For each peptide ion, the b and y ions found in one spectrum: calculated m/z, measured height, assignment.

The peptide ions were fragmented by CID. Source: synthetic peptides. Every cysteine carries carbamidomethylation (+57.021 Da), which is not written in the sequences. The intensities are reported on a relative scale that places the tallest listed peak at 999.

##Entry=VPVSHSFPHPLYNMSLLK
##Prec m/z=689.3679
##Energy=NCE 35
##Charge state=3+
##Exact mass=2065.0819
│ M/Z │ height │ Annotation │
│ 197.13 │ 5 │ b(2) │
│ 260.20 │ 10 │ y(2) │
│ 296.18 │ 11 │ y(5)²⁺ │
│ 296.20 │ 11 │ b(3) │
│ 304.16 │ 1 │ b(6)²⁺ │
│ 373.28 │ 4 │ y(3) │
│ 377.70 │ 3 │ b(7)²⁺ │
│ 383.23 │ 12 │ b(4) │
│ 426.22 │ 3 │ b(8)²⁺ │
│ 434.73 │ 1 │ y(7)²⁺ │
│ 460.31 │ 9 │ y(4) │
│ 491.28 │ 2 │ y(8)²⁺ │
│ 494.75 │ 120 │ b(9)²⁺ │
│ 520.29 │ 19 │ b(5) │
│ 539.80 │ 355 │ y(9)²⁺ │
│ 543.28 │ 15 │ b(10)²⁺ │
│ 591.35 │ 86 │ y(5) │
│ 599.82 │ 53 │ b(11)²⁺ │
│ 607.32 │ 17 │ b(6) │
│ 608.33 │ 29 │ y(10)²⁺ │
│ 656.86 │ 999 │ y(11)²⁺ │
│ 681.35 │ 8 │ b(12)²⁺ │
│ 705.40 │ 29 │ y(6) │
│ 730.39 │ 16 │ y(12)²⁺ │
│ 738.38 │ 7 │ b(13)²⁺ │
│ 754.39 │ 41 │ b(7) │
│ 803.90 │ 9 │ b(14)²⁺ │
│ 851.44 │ 15 │ b(8) │
│ 868.46 │ 135 │ y(7) │
│ 981.54 │ 37 │ y(8) │
│ 988.50 │ 153 │ b(9) │
│ 1078.60 │ 210 │ y(9) │
│ 1085.55 │ 1 │ b(10) │
│ 1198.64 │ 2 │ b(11) │
│ 1215.66 │ 6 │ y(10) │
│ 1312.71 │ 26 │ y(11) │
│ 1361.70 │ 1 │ b(12) │
│ 1459.78 │ 6 │ y(12) │
│ 1475.74 │ 1 │ b(13) │
│ 1546.81 │ 3 │ y(13) │
//

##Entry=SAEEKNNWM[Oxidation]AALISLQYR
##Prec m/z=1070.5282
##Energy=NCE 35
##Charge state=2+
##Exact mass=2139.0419
│ M/Z │ height │ Annotation │
│ 338.18 │ 35 │ y(2) │
│ 417.16 │ 55 │ b(4) │
│ 466.24 │ 150 │ y(3) │
│ 545.26 │ 52 │ b(5) │
│ 579.32 │ 199 │ y(4) │
│ 589.25 │ 47 │ b(10)²⁺ │
│ 591.32 │ 17 │ y(10)²⁺ │
│ 624.77 │ 18 │ b(11)²⁺ │
│ 659.30 │ 110 │ b(6) │
│ 666.36 │ 999 │ y(5) │
│ 681.31 │ 44 │ b(12)²⁺ │
│ 684.36 │ 34 │ y(11)²⁺ │
│ 741.38 │ 24 │ y(12)²⁺ │
│ 773.34 │ 170 │ b(7) │
│ 779.44 │ 569 │ y(6) │
│ 781.37 │ 42 │ b(14)²⁺ │
│ 798.40 │ 55 │ y(13)²⁺ │
│ 837.91 │ 24 │ b(15)²⁺ │
│ 862.45 │ 396 │ y(14)²⁺ │
│ 892.53 │ 584 │ y(7) │
│ 926.97 │ 394 │ y(15)²⁺ │
│ 959.42 │ 174 │ b(8) │
│ 963.56 │ 394 │ y(8) │
│ 983.47 │ 49 │ b(17)²⁺ │
│ 991.49 │ 183 │ y(16)²⁺ │
│ 1034.60 │ 353 │ y(9) │
│ 1106.46 │ 197 │ b(9) │
│ 1177.49 │ 91 │ b(10) │
│ 1181.63 │ 251 │ y(10) │
│ 1248.53 │ 164 │ b(11) │
│ 1361.62 │ 184 │ b(12) │
│ 1367.71 │ 237 │ y(11) │
│ 1474.70 │ 289 │ b(13) │
│ 1481.76 │ 166 │ y(12) │
│ 1561.73 │ 61 │ b(14) │
│ 1595.80 │ 336 │ y(13) │
│ 1674.82 │ 60 │ b(15) │
│ 1723.89 │ 19 │ y(14) │
│ 1802.87 │ 11 │ b(16) │
│ 1852.94 │ 13 │ y(15) │
│ 1965.94 │ 78 │ b(17) │
//

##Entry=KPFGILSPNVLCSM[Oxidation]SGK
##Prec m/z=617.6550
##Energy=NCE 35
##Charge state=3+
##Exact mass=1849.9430
│ M/Z │ height │ Annotation │
│ 187.12 │ 2 │ b(3)²⁺ │
│ 204.13 │ 12 │ y(2) │
│ 219.60 │ 1 │ y(4)²⁺ │
│ 226.15 │ 18 │ b(2) │
│ 263.12 │ 1 │ y(5)²⁺ │
│ 272.17 │ 4 │ b(5)²⁺ │
│ 291.17 │ 41 │ y(3) │
│ 343.14 │ 106 │ y(6)²⁺ │
│ 372.23 │ 9 │ b(7)²⁺ │
│ 373.22 │ 17 │ b(3) │
│ 399.68 │ 226 │ y(7)²⁺ │
│ 430.24 │ 8 │ b(4) │
│ 438.20 │ 53 │ y(4) │
│ 449.21 │ 47 │ y(8)²⁺ │
│ 477.77 │ 106 │ b(9)²⁺ │
│ 506.23 │ 9 │ y(9)²⁺ │
│ 525.23 │ 278 │ y(5) │
│ 527.31 │ 753 │ b(10)²⁺ │
│ 543.33 │ 91 │ b(5) │
│ 554.76 │ 515 │ y(10)²⁺ │
│ 583.85 │ 681 │ b(11)²⁺ │
│ 598.28 │ 120 │ y(11)²⁺ │
│ 654.82 │ 100 │ y(12)²⁺ │
│ 656.41 │ 112 │ b(6) │
│ 663.87 │ 183 │ b(12)²⁺ │
│ 685.26 │ 999 │ y(6) │
│ 707.38 │ 34 │ b(13)²⁺ │
│ 711.36 │ 11 │ y(13)²⁺ │
│ 743.45 │ 281 │ b(7) │
│ 780.90 │ 62 │ b(14)²⁺ │
│ 798.35 │ 602 │ y(7) │
│ 813.40 │ 69 │ y(15)²⁺ │
│ 824.42 │ 68 │ b(15)²⁺ │
│ 840.50 │ 4 │ b(8) │
│ 852.93 │ 53 │ b(16)²⁺ │
│ 861.93 │ 7 │ y(16)²⁺ │
│ 897.42 │ 70 │ y(8) │
│ 954.54 │ 101 │ b(9) │
│ 1011.46 │ 17 │ y(9) │
│ 1053.61 │ 159 │ b(10) │
│ 1108.51 │ 12 │ y(10) │
│ 1166.69 │ 42 │ b(11) │
│ 1195.54 │ 5 │ y(11) │
│ 1308.63 │ 1 │ y(12) │
│ 1326.72 │ 1 │ b(12) │
│ 1413.76 │ 1 │ b(13) │
│ 1421.71 │ 1 │ y(13) │
//

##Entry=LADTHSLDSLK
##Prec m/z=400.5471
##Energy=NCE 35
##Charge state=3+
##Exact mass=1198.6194
│ M/Z │ height │ Annotation │
│ 147.11 │ 14 │ y(1) │
│ 174.12 │ 1 │ y(3)²⁺ │
│ 185.13 │ 194 │ b(2) │
│ 231.63 │ 1 │ y(4)²⁺ │
│ 260.20 │ 6 │ y(2) │
│ 269.63 │ 26 │ b(5)²⁺ │
│ 288.17 │ 6 │ y(5)²⁺ │
│ 300.16 │ 51 │ b(3) │
│ 313.15 │ 14 │ b(6)²⁺ │
│ 331.69 │ 6 │ y(6)²⁺ │
│ 347.23 │ 62 │ y(3) │
│ 369.69 │ 8 │ b(7)²⁺ │
│ 427.21 │ 27 │ b(8)²⁺ │
│ 450.74 │ 164 │ y(8)²⁺ │
│ 462.26 │ 25 │ y(4) │
│ 470.72 │ 5 │ b(9)²⁺ │
│ 508.26 │ 999 │ y(9)²⁺ │
│ 527.26 │ 7 │ b(10)²⁺ │
│ 538.26 │ 6 │ b(5) │
│ 543.77 │ 693 │ y(10)²⁺ │
│ 575.34 │ 21 │ y(5) │
│ 625.29 │ 3 │ b(6) │
│ 662.37 │ 56 │ y(6) │
│ 738.38 │ 1 │ b(7) │
│ 799.43 │ 5 │ y(7) │
│ 853.41 │ 1 │ b(8) │
│ 900.48 │ 1 │ y(8) │
│ 940.44 │ 6 │ b(9) │
//

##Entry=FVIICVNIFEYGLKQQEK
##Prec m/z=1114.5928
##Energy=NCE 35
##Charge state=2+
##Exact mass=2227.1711
│ M/Z │ height │ Annotation │
│ 360.23 │ 86 │ b(3) │
│ 404.21 │ 38 │ y(3) │
│ 473.31 │ 37 │ b(4) │
│ 532.27 │ 121 │ y(4) │
│ 633.34 │ 63 │ b(5) │
│ 635.33 │ 13 │ y(10)²⁺ │
│ 660.37 │ 229 │ y(5) │
│ 732.41 │ 106 │ b(6) │
│ 773.45 │ 118 │ y(6) │
│ 830.47 │ 573 │ y(7) │
│ 846.45 │ 172 │ b(7) │
│ 878.44 │ 394 │ y(14)²⁺ │
│ 912.99 │ 38 │ b(15)²⁺ │
│ 934.98 │ 747 │ y(15)²⁺ │
│ 959.54 │ 217 │ b(8) │
│ 991.52 │ 573 │ y(16)²⁺ │
│ 993.54 │ 708 │ y(8) │
│ 1041.06 │ 63 │ y(17)²⁺ │
│ 1041.54 │ 188 │ b(17)²⁺ │
│ 1106.61 │ 117 │ b(9) │
│ 1122.58 │ 223 │ y(9) │
│ 1235.65 │ 114 │ b(10) │
│ 1269.65 │ 999 │ y(10) │
│ 1382.73 │ 301 │ y(11) │
│ 1398.71 │ 111 │ b(11) │
│ 1455.73 │ 95 │ b(12) │
│ 1496.77 │ 826 │ y(12) │
│ 1568.82 │ 124 │ b(13) │
│ 1595.84 │ 315 │ y(13) │
│ 1755.87 │ 425 │ y(14) │
│ 1824.97 │ 86 │ b(15) │
│ 1868.96 │ 137 │ y(15) │
│ 1953.03 │ 47 │ b(16) │
│ 1982.04 │ 40 │ y(16) │
//

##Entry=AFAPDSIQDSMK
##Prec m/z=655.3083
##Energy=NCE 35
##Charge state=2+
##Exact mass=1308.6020
│ M/Z │ height │ Annotation │
│ 219.11 │ 111 │ b(2) │
│ 278.15 │ 3 │ y(2) │
│ 290.15 │ 138 │ b(3) │
│ 361.18 │ 1 │ y(6)²⁺ │
│ 365.19 │ 19 │ y(3) │
│ 387.20 │ 5 │ b(4) │
│ 462.21 │ 9 │ y(8)²⁺ │
│ 480.21 │ 28 │ y(4) │
│ 502.23 │ 36 │ b(5) │
│ 510.74 │ 999 │ y(9)²⁺ │
│ 546.26 │ 711 │ y(10)²⁺ │
│ 589.26 │ 11 │ b(6) │
│ 608.27 │ 38 │ y(5) │
│ 619.79 │ 19 │ y(11)²⁺ │
│ 702.35 │ 21 │ b(7) │
│ 721.35 │ 17 │ y(6) │
│ 808.39 │ 37 │ y(7) │
│ 830.40 │ 21 │ b(8) │
│ 923.41 │ 25 │ y(8) │
│ 945.43 │ 16 │ b(9) │
│ 1020.47 │ 690 │ y(9) │
│ 1032.46 │ 4 │ b(10) │
│ 1091.50 │ 152 │ y(10) │
│ 1163.50 │ 17 │ b(11) │
│ 1238.57 │ 1 │ y(11) │
//

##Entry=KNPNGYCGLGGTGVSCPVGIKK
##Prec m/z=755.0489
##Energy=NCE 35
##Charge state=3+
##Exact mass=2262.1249
│ M/Z │ height │ Annotation │
│ 223.16 │ 1 │ y(4)²⁺ │
│ 243.15 │ 33 │ b(2) │
│ 256.13 │ 1 │ b(5)²⁺ │
│ 275.21 │ 47 │ y(2) │
│ 321.22 │ 4 │ y(6)²⁺ │
│ 340.20 │ 7 │ b(3) │
│ 388.29 │ 15 │ y(3) │
│ 401.24 │ 21 │ y(7)²⁺ │
│ 444.75 │ 39 │ y(8)²⁺ │
│ 445.31 │ 117 │ y(4) │
│ 446.19 │ 26 │ b(8)²⁺ │
│ 454.24 │ 7 │ b(4) │
│ 494.29 │ 45 │ y(9)²⁺ │
│ 511.26 │ 14 │ b(5) │
│ 522.80 │ 96 │ y(10)²⁺ │
│ 531.25 │ 11 │ b(10)²⁺ │
│ 544.38 │ 16 │ y(5) │
│ 559.76 │ 8 │ b(11)²⁺ │
│ 573.32 │ 64 │ y(11)²⁺ │
│ 601.83 │ 122 │ y(12)²⁺ │
│ 610.28 │ 35 │ b(12)²⁺ │
│ 630.34 │ 150 │ y(13)²⁺ │
│ 638.79 │ 28 │ b(13)²⁺ │
│ 641.43 │ 236 │ y(6) │
│ 674.33 │ 2 │ b(6) │
│ 686.88 │ 39 │ y(14)²⁺ │
│ 688.32 │ 63 │ b(14)²⁺ │
│ 715.40 │ 97 │ y(15)²⁺ │
│ 731.84 │ 42 │ b(15)²⁺ │
│ 795.41 │ 83 │ y(16)²⁺ │
│ 801.47 │ 150 │ y(7) │
│ 811.86 │ 17 │ b(16)²⁺ │
│ 834.36 │ 31 │ b(7) │
│ 860.38 │ 14 │ b(17)²⁺ │
│ 876.94 │ 65 │ y(17)²⁺ │
│ 888.50 │ 532 │ y(8) │
│ 891.38 │ 78 │ b(8) │
│ 905.45 │ 262 │ y(18)²⁺ │
│ 938.43 │ 22 │ b(19)²⁺ │
│ 987.57 │ 130 │ y(9) │
│ 1004.46 │ 119 │ b(9) │
│ 1044.59 │ 243 │ y(10) │
│ 1061.48 │ 52 │ b(10) │
│ 1068.02 │ 999 │ y(21)²⁺ │
│ 1118.50 │ 48 │ b(11) │
│ 1145.63 │ 45 │ y(11) │
│ 1202.66 │ 62 │ y(12) │
│ 1219.55 │ 42 │ b(12) │
│ 1259.68 │ 118 │ y(13) │
│ 1276.57 │ 31 │ b(13) │
│ 1372.76 │ 5 │ y(14) │
│ 1375.64 │ 29 │ b(14) │
│ 1429.78 │ 19 │ y(15) │
│ 1462.67 │ 8 │ b(15) │
│ 1589.81 │ 7 │ y(16) │
│ 1622.70 │ 9 │ b(16) │
│ 1719.76 │ 1 │ b(17) │
│ 1752.88 │ 1 │ y(17) │
│ 1809.90 │ 3 │ y(18) │
│ 1818.83 │ 1 │ b(18) │
│ 1875.85 │ 2 │ b(19) │
│ 1923.94 │ 1 │ y(19) │
│ 1988.93 │ 1 │ b(20) │
//

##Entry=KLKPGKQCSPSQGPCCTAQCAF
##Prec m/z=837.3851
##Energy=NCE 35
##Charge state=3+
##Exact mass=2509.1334
│ M/Z │ height │ Annotation │
│ 237.12 │ 6 │ y(2) │
│ 242.19 │ 9 │ b(2) │
│ 262.68 │ 2 │ b(5)²⁺ │
│ 370.28 │ 70 │ b(3) │
│ 390.76 │ 8 │ b(7)²⁺ │
│ 397.15 │ 93 │ y(3) │
│ 467.33 │ 7 │ b(4) │
│ 470.77 │ 23 │ b(8)²⁺ │
│ 514.29 │ 91 │ b(9)²⁺ │
│ 524.36 │ 13 │ b(5) │
│ 525.21 │ 40 │ y(4) │
│ 596.25 │ 14 │ y(5) │
│ 606.33 │ 69 │ b(11)²⁺ │
│ 652.45 │ 48 │ b(6) │
│ 670.36 │ 333 │ b(12)²⁺ │
│ 697.30 │ 45 │ y(6) │
│ 698.87 │ 119 │ b(13)²⁺ │
│ 747.40 │ 173 │ b(14)²⁺ │
│ 780.51 │ 19 │ b(7) │
│ 827.41 │ 40 │ b(15)²⁺ │
│ 857.33 │ 23 │ y(7) │
│ 907.43 │ 99 │ b(16)²⁺ │
│ 940.54 │ 12 │ b(8) │
│ 957.95 │ 106 │ b(17)²⁺ │
│ 993.47 │ 519 │ b(18)²⁺ │
│ 993.90 │ 519 │ y(17)²⁺ │
│ 1017.36 │ 34 │ y(8) │
│ 1022.41 │ 13 │ y(18)²⁺ │
│ 1027.57 │ 51 │ b(9) │
│ 1057.50 │ 999 │ b(19)²⁺ │
│ 1070.94 │ 366 │ y(19)²⁺ │
│ 1114.41 │ 50 │ y(9) │
│ 1134.98 │ 105 │ y(20)²⁺ │
│ 1137.52 │ 266 │ b(20)²⁺ │
│ 1171.43 │ 145 │ y(10) │
│ 1173.03 │ 273 │ b(21)²⁺ │
│ 1191.53 │ 106 │ y(21)²⁺ │
│ 1211.66 │ 8 │ b(11) │
│ 1299.49 │ 17 │ y(11) │
│ 1339.72 │ 2 │ b(12) │
│ 1386.52 │ 7 │ y(12) │
│ 1396.74 │ 6 │ b(13) │
│ 1483.58 │ 39 │ y(13) │
│ 1493.79 │ 1 │ b(14) │
│ 1570.61 │ 4 │ y(14) │
│ 1730.64 │ 4 │ y(15) │
//

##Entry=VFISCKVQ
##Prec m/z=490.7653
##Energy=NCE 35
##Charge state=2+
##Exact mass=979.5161
│ M/Z │ height │ Annotation │
│ 147.08 │ 59 │ y(1) │
│ 246.14 │ 27 │ y(2) │
│ 247.14 │ 624 │ b(2) │
│ 311.15 │ 7 │ y(5)²⁺ │
│ 360.23 │ 207 │ b(3) │
│ 367.70 │ 254 │ y(6)²⁺ │
│ 368.20 │ 254 │ b(6)²⁺ │
│ 374.24 │ 49 │ y(3) │
│ 417.73 │ 47 │ b(7)²⁺ │
│ 441.23 │ 98 │ y(7)²⁺ │
│ 447.26 │ 86 │ b(4) │
│ 534.27 │ 162 │ y(4) │
│ 607.29 │ 27 │ b(5) │
│ 621.30 │ 674 │ y(5) │
│ 734.39 │ 999 │ y(6) │
│ 735.39 │ 407 │ b(6) │
│ 834.45 │ 410 │ b(7) │
│ 881.45 │ 32 │ y(7) │
//

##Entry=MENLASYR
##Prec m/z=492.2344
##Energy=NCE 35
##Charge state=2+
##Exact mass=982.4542
│ M/Z │ height │ Annotation │
│ 175.12 │ 45 │ y(1) │
│ 261.09 │ 337 │ b(2) │
│ 305.17 │ 8 │ y(5)²⁺ │
│ 338.18 │ 105 │ y(2) │
│ 362.19 │ 16 │ y(6)²⁺ │
│ 375.13 │ 227 │ b(3) │
│ 425.21 │ 422 │ y(3) │
│ 488.22 │ 5 │ b(4) │
│ 496.25 │ 38 │ y(4) │
│ 559.25 │ 151 │ b(5) │
│ 609.34 │ 215 │ y(5) │
│ 646.29 │ 30 │ b(6) │
│ 723.38 │ 999 │ y(6) │
│ 809.35 │ 11 │ b(7) │
│ 852.42 │ 157 │ y(7) │
//

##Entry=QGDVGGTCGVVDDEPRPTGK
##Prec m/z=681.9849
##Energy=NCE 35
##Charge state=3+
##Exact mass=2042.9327
│ M/Z │ height │ Annotation │
│ 204.13 │ 2 │ y(2) │
│ 279.67 │ 2 │ y(5)²⁺ │
│ 301.11 │ 16 │ b(3) │
│ 305.18 │ 1 │ y(3) │
│ 328.20 │ 104 │ y(6)²⁺ │
│ 392.72 │ 96 │ y(7)²⁺ │
│ 400.18 │ 25 │ b(4) │
│ 402.23 │ 21 │ y(4) │
│ 450.23 │ 62 │ y(8)²⁺ │
│ 457.20 │ 18 │ b(5) │
│ 507.75 │ 65 │ y(9)²⁺ │
│ 514.23 │ 6 │ b(6) │
│ 557.28 │ 114 │ y(10)²⁺ │
│ 558.34 │ 22 │ y(5) │
│ 606.81 │ 30 │ y(11)²⁺ │
│ 615.27 │ 13 │ b(7) │
│ 635.33 │ 108 │ y(12)²⁺ │
│ 655.39 │ 91 │ y(6) │
│ 715.34 │ 114 │ y(13)²⁺ │
│ 765.86 │ 104 │ y(14)²⁺ │
│ 775.30 │ 7 │ b(8) │
│ 784.43 │ 28 │ y(7) │
│ 794.38 │ 289 │ y(15)²⁺ │
│ 821.86 │ 7 │ b(16)²⁺ │
│ 822.89 │ 999 │ y(16)²⁺ │
│ 832.33 │ 3 │ b(9) │
│ 870.39 │ 4 │ b(17)²⁺ │
│ 872.42 │ 146 │ y(17)²⁺ │
│ 899.46 │ 26 │ y(8) │
│ 920.91 │ 2 │ b(18)²⁺ │
│ 929.93 │ 114 │ y(18)²⁺ │
│ 931.39 │ 39 │ b(10) │
│ 949.42 │ 40 │ b(19)²⁺ │
│ 958.44 │ 33 │ y(19)²⁺ │
│ 1014.49 │ 59 │ y(9) │
│ 1030.46 │ 4 │ b(11) │
│ 1113.55 │ 32 │ y(10) │
│ 1145.49 │ 7 │ b(12) │
│ 1212.62 │ 2 │ y(11) │
│ 1260.52 │ 6 │ b(13) │
│ 1269.64 │ 2 │ y(12) │
│ 1389.56 │ 3 │ b(14) │
//